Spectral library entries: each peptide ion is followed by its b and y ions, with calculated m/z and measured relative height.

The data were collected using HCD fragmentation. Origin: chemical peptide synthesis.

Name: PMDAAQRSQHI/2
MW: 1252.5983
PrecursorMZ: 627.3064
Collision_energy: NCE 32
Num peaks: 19
229.101 25 b_2
269.161 45 y_2
344.127 52 b_3
415.165 16 b_4
455.746 12 y_8^2
484.251 6 y_4
486.202 6 b_5
493.230 10 b_9^2
513.260 11 y_9^2
561.759 60 b_10^2
578.780 25 y_10^2
640.353 9 y_5
768.411 20 y_6
839.448 38 y_7
857.393 7 b_8
910.485 53 y_8
985.452 87 b_9
1025.512 100 y_9
1156.553 34 y_10

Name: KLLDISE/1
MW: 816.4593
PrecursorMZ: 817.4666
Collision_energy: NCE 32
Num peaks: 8
235.092 22 y_2
242.186 12 b_2
348.177 7 y_3
355.270 51 b_3
470.297 100 b_4
576.288 10 y_5
583.381 77 b_5
670.413 21 b_6

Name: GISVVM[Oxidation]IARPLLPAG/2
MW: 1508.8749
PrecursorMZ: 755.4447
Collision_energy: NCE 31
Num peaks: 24
147.076 2 y_2
171.113 7 b_2
244.129 100 y_3
258.145 11 b_3
357.213 15 y_4
456.282 3 b_5
472.273 3 b_9^2
520.800 3 b_10^2
567.350 7 y_6
577.342 4 y_11^2
603.317 3 b_6
633.884 2 b_12^2
670.392 1 y_13^2
716.401 2 b_7
723.451 15 y_7
787.438 2 b_8
794.488 22 y_8
907.572 15 y_9
943.539 17 b_9
1054.608 23 y_10
1153.676 24 y_11
1252.745 2 y_12
1266.760 39 b_12
1339.777 2 y_13

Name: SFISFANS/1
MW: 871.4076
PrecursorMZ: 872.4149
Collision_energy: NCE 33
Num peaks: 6
220.093 13 y_2
235.108 100 b_2
291.130 6 y_3
348.192 26 b_3
435.224 21 b_4
438.198 6 y_4

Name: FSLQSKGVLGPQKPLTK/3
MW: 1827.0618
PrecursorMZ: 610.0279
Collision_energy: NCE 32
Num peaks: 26
147.113 89 y_1
235.108 74 b_2
248.160 33 y_2
406.255 74 y_7^2
434.766 70 y_8^2
458.297 100 y_4
476.250 11 b_4
491.308 11 y_9^2
563.282 7 b_5
569.353 19 y_11^2
586.392 26 y_5
633.401 22 y_12^2
676.917 70 y_13^2
691.377 11 b_6
714.451 7 y_6
740.946 52 y_14^2
748.399 30 b_7
797.488 74 y_15^2
811.504 52 y_7
841.004 67 y_16^2
847.467 33 b_8
868.525 81 y_8
960.551 15 b_9
981.609 30 y_9
1017.573 11 b_10
1137.699 22 y_11

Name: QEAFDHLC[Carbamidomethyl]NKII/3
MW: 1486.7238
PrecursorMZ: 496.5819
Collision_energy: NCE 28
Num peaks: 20
132.102 63 y_1
245.186 46 y_2
258.108 17 b_2
329.146 5 b_3
364.654 3 b_6^2
373.281 9 y_3
449.252 33 y_7^2
487.324 6 y_4
506.766 72 y_8^2
558.232 6 b_9^2
580.300 96 y_9^2
591.241 5 b_5
615.819 100 y_10^2
622.280 9 b_10^2
647.354 30 y_5
678.822 19 b_11^2
680.340 15 y_11^2
760.439 19 y_6
897.497 4 y_7
1115.458 9 b_9

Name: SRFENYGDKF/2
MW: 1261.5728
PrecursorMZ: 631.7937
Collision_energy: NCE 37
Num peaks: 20
166.086 13 y_1
294.181 28 y_2
317.651 2 b_5^2
391.209 6 b_3
399.182 2 b_6^2
409.208 4 y_3
466.230 4 y_4
485.207 1 b_8^2
520.251 35 b_4
549.254 3 b_9^2
588.278 1 y_9^2
629.293 2 y_5
634.294 62 b_5
743.336 1 y_6
797.358 14 b_6
854.379 32 b_7
872.378 5 y_7
969.406 100 b_8
1019.447 1 y_8
1097.501 5 b_9

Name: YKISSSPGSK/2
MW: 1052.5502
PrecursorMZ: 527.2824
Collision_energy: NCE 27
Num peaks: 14
147.113 2 y_1
292.166 46 b_2
388.219 10 y_4
405.250 17 b_3
445.751 22 y_9^2
475.251 4 y_5
492.282 3 b_4
562.283 8 y_6
649.315 46 y_7
666.346 1 b_6
762.399 100 y_8
763.398 29 b_7
890.494 2 y_9
907.452 2 b_9

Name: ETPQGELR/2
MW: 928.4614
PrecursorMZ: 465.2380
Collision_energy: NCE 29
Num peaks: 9
175.119 4 y_1
231.098 5 b_2
288.203 11 y_2
350.193 100 y_6^2
400.717 2 y_7^2
417.246 2 y_3
474.267 32 y_4
602.326 21 y_5
699.378 51 y_6

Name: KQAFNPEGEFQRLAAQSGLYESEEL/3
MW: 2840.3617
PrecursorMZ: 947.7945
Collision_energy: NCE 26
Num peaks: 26
132.102 12 y_1
261.145 23 y_2
390.187 6 y_3
475.266 2 b_4
477.219 12 y_4
589.309 8 b_5
606.262 8 y_5
716.852 10 b_12^2
769.325 12 y_6
773.394 12 b_13^2
783.394 4 y_14^2
808.913 38 b_14^2
844.431 21 b_15^2
882.409 10 y_7
908.460 48 b_16^2
951.977 21 b_17^2
980.487 35 b_18^2
1001.469 4 b_9
1026.463 4 y_9
1037.029 100 b_19^2
1118.561 35 b_20^2
1183.082 42 b_21^2
1184.059 25 y_21^2
1226.598 12 b_22^2
1291.120 21 b_23^2
1355.641 4 b_24^2

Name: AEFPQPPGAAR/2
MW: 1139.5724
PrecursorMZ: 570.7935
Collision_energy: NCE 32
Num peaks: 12
175.119 2 y_1
201.087 24 b_2
236.137 4 y_5^2
284.664 16 y_6^2
348.155 3 b_3
397.219 17 y_8^2
470.754 7 y_9^2
471.267 14 y_5
568.320 100 y_6
696.379 10 y_7
793.432 51 y_8
940.500 5 y_9